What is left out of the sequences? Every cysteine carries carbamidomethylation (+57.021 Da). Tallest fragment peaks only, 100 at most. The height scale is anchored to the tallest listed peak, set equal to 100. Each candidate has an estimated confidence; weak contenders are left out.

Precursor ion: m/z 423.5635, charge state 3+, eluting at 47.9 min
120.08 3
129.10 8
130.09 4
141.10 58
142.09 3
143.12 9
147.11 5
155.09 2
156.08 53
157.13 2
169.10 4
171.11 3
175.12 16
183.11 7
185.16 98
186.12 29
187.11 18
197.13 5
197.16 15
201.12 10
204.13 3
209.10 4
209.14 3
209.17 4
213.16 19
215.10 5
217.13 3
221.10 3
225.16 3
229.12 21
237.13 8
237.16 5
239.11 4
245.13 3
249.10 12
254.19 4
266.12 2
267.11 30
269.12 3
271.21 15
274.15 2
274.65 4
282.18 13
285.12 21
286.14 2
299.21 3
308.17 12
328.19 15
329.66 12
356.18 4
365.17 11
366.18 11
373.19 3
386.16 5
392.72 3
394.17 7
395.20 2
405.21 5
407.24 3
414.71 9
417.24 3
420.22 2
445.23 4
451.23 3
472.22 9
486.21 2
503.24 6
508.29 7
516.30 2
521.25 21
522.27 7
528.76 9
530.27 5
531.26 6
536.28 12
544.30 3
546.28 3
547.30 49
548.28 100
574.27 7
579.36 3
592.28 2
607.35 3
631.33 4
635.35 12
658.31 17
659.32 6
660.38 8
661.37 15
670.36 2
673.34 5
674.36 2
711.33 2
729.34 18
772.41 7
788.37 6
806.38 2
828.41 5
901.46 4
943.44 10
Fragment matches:
- 156.08: y1 +H
- 285.12: y2 +E
- 521.25: y4 +VH
- 658.31: y5 +H
- 329.66: y5++
- 729.34: y6 +A
- 365.17: y6++
- 828.41: y7 +V
- 414.71: y7++
- 943.44: y8 +D
- 472.22: y8++
- 528.76: y9++ +L
- 213.16: b2 +LV
- 267.11: y2-H2O
- 503.24: y4-H2O
- 711.33: y6-H2O
- 185.16: a2
- 286.14: int. DVA
- 308.17: int. VAH
- 328.19: int. VLD
- 366.18: int. VHE
- 407.24: int. VAHV
- 445.23: int. AHVH
Peptide: LVLDVAHVHEH
Estimated probability: 0.99
Alternatives: none found
Modified residues: none; Mass error: +1.1 ppm; Explained intensity: 38%; Bond coverage: 8 of 10; Measured neutral mass: 1267.669 Da

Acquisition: The biological source of the sample is Homo sapiens. The sample: clinical group: histologically normal; time: fetal; material: brain; extract: basic reversed-phase peptide fractionation; method: basic reversed-phase fractionation, LTQ Orbitrap Elite; fraction: 12. Frag. method: HCD.